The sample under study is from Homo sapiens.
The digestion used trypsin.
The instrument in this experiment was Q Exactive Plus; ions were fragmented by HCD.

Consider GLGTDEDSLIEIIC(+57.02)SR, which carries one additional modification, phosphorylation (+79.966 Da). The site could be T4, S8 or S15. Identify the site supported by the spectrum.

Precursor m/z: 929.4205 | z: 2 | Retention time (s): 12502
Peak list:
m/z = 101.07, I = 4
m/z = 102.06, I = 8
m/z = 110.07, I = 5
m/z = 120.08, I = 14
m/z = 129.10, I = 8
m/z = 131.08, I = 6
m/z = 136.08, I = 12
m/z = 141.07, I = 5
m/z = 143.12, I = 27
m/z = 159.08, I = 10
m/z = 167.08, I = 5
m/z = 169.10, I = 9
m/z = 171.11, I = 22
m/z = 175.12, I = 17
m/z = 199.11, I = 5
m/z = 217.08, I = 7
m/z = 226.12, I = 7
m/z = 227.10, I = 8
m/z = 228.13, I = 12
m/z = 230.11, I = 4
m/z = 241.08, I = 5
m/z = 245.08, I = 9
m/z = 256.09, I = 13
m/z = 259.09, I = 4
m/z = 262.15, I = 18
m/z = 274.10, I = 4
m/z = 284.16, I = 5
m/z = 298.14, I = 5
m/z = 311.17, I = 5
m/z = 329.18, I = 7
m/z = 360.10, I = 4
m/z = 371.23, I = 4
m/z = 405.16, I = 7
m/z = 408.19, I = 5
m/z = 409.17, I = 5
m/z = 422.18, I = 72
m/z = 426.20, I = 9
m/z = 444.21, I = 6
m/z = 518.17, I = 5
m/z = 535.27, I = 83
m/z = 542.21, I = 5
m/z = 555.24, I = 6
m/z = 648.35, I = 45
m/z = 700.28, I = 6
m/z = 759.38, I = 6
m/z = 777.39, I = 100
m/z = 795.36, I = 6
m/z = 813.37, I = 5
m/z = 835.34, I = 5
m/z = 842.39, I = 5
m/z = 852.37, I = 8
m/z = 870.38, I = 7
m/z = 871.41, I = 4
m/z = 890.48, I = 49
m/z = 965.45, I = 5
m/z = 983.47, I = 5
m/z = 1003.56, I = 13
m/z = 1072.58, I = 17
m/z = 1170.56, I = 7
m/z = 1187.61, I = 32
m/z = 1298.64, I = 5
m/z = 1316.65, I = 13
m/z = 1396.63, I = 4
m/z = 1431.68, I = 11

S8 carries the modification: GLGTDEDS(+79.97)LIEIIC(+57.02)SR. With the modification on S8 there is a fit to b4 at 329.18, b5 at 444.21 and y9 at 1170.56; with it on T4 there is not. Supporting ion data: y3 at 422.18, y4 at 535.27 and y6 at 777.39. Fit: S8, not S15.

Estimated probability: 0.99
Ions assigned: {"immonium E": 102.06, "internal GT-CO": 131.08, "internal GT-H2O": 141.07, "a2": 143.12, "internal GT": 159.08, "b2": 171.11, "y1": 175.12, "internal TD": 217.08, "b3": 228.13, "internal DE": 245.08, "y2": 262.15, "b4-H2O": 311.17, "b4": 329.18, "internal DED": 360.10, "y3-NH3": 405.16, "y3": 422.18, "b5-H2O": 426.20, "b5": 444.21, "y4": 535.27, "b6-H2O": 555.24, "y5": 648.35, "y6-H2O": 759.38, "y6": 777.39, "b9-H3PO4": 870.38, "y7": 890.48, "b10-H3PO4": 983.47, "y8": 1003.56, "y9-H3PO4": 1072.58, "y9": 1170.56, "y10-H3PO4": 1187.61, "y11-H3PO4": 1316.65, "y11-H2O": 1396.63, "y12-H3PO4": 1431.68}